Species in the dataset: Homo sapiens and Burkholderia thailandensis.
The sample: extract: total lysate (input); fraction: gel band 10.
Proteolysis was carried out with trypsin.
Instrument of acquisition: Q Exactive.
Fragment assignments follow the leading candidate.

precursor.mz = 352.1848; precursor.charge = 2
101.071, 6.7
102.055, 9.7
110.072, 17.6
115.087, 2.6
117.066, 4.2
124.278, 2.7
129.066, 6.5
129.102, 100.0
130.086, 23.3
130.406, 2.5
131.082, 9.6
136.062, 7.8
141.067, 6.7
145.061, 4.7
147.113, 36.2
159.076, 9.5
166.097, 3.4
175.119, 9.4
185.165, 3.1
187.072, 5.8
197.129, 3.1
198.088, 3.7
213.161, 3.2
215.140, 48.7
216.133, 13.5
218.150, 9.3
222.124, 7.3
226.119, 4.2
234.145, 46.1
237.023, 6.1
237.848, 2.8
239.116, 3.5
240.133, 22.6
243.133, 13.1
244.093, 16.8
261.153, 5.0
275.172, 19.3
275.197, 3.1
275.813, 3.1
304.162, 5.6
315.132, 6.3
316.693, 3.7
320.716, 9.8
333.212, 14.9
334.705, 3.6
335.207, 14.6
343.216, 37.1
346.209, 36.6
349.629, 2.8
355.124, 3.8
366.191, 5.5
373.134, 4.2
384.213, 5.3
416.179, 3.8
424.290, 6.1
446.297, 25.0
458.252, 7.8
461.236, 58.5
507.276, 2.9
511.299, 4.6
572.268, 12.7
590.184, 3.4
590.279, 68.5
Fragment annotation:
- 102.06: E immonium
- 129.10: y1-H2O
- 130.09: y1-NH3
- 147.11: y1
- 215.14: a2
- 218.15: y2
- 243.13: b2
- 244.09: internal DAG
- 275.17: y3
- 315.13: internal DAGA
- 346.21: y4
- 373.13: internal EDAG
- 461.24: y5
- 572.27: y6-H2O
- 590.28: y6
Proposed sequence: LEDAGAK
Confidence: high
Mods: none; Calculated mass: 702.3548 Da; Precursor mass error: +0.3 ppm; Matched intensity: 54%; Backbone bonds with an ion: 6 of 6; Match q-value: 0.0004; Protein: Large ribosomal subunit protein bL12 (rplL, Q2SU18); Observed mass: 702.355 Da